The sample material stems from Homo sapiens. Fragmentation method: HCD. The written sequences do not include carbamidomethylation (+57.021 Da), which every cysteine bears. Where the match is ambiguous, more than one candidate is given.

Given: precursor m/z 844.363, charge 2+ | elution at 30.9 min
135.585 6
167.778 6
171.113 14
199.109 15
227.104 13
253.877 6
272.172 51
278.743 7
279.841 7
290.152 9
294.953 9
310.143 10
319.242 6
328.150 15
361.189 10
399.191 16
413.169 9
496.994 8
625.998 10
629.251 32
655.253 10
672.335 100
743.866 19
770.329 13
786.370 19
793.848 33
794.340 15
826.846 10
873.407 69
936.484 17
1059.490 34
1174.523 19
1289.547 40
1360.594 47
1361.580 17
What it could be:
- TPEADDWSNPSSEPR | high
PTMs: none
Formula: C70H102N20O29
Calculated mass: 1686.7122 Da
Backbone bonds with an ion: 10 of 14
Protein's organism: Homo sapiens
Measured neutral mass: 1686.711 Da
Peak annotations: a_2 171.113, b_2 199.109, int(PE) 227.104, y_2 272.172, b_3-18 310.143, b_3 328.150, b_4 399.191, int(PEAD) 413.169, b_6 629.251, y_6 672.335, y_7 786.370, y_14^2 793.848, y_8 873.407, y_9 1059.490, y_10 1174.523, y_11 1289.547, y_12 1360.594